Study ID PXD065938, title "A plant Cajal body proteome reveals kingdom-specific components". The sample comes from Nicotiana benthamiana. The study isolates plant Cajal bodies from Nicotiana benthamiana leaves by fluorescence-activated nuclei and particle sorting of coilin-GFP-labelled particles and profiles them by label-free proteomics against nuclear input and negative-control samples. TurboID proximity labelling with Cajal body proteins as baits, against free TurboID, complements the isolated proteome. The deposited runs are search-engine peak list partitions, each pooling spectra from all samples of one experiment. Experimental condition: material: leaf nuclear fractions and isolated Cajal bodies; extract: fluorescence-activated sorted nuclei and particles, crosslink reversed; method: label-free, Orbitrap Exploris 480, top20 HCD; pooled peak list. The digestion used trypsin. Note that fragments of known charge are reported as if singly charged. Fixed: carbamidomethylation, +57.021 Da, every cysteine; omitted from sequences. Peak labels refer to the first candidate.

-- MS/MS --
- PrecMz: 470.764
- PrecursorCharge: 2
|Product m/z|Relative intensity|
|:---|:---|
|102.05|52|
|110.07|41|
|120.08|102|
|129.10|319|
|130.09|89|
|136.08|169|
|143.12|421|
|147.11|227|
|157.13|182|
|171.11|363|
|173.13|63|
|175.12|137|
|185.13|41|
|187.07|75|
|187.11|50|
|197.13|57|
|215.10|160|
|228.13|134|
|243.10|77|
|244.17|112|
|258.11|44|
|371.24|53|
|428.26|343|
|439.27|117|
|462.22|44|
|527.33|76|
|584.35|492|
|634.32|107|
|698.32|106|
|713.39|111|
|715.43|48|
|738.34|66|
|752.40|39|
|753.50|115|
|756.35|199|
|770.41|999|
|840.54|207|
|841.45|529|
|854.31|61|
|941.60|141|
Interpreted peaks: 175.12 is y1 +R | 371.24 is y3 +PV | 428.26 is y4 +G | 527.33 is y5 +V | 584.35 is y6 +G | 713.39 is y7 +E | 770.41 is y8 +G | 841.45 is y9 +A | 171.11 is b2 +VA | 228.13 is b3 +G | 752.40 is y8-H2O | 143.12 is a2 | 187.07 is int. GE | 197.13 is int. PV | 258.11 is int. AGE | 102.05 is imm. E
Possible sequences:
#1 VAGEGVGPVR 0.99
Mods: none
Calculated mass: 939.5138 Da
Matched intensity: 58%
Order taken from the database: P8-V9